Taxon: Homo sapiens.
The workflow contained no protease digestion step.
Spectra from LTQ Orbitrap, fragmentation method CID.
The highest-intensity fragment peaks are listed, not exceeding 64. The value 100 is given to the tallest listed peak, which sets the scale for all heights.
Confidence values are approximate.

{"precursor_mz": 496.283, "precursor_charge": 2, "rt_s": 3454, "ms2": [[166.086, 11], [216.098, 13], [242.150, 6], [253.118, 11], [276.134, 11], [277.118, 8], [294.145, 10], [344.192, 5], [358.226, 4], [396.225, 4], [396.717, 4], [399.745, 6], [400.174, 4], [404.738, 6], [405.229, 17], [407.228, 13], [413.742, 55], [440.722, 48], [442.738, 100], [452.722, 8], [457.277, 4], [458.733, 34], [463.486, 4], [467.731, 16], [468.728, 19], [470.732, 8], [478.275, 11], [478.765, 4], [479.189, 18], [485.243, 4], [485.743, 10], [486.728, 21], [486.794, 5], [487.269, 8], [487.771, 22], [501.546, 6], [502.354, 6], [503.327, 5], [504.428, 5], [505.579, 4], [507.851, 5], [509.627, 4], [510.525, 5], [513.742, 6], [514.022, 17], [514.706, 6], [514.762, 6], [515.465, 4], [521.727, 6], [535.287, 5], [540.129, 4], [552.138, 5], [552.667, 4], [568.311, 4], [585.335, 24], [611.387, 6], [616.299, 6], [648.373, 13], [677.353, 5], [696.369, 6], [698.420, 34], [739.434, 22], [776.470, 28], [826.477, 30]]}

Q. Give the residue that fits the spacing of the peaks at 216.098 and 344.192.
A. Subtraction gives 128.094, which matches the residue mass of lysine (K) (128.095).

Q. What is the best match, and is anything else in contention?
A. SQKLQIQF (0.99)

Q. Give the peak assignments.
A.
ion	m/z
y(1)+	166.086
b(2)+	216.098
y(2)-H2O+	276.134
y(2)-NH3+	277.118
y(2)+	294.145
b(3)+	344.192
b(7)-H2O++	404.738
b(7)-NH3++	405.229
y(3)+	407.228
b(7)++	413.742
b(4)+	457.277
precursor-NH3++	487.771
y(4)+	535.287
b(5)-NH3+	568.311
b(5)+	585.335
y(5)+	648.373
b(6)+	698.420
y(6)+	776.470
b(7)+	826.477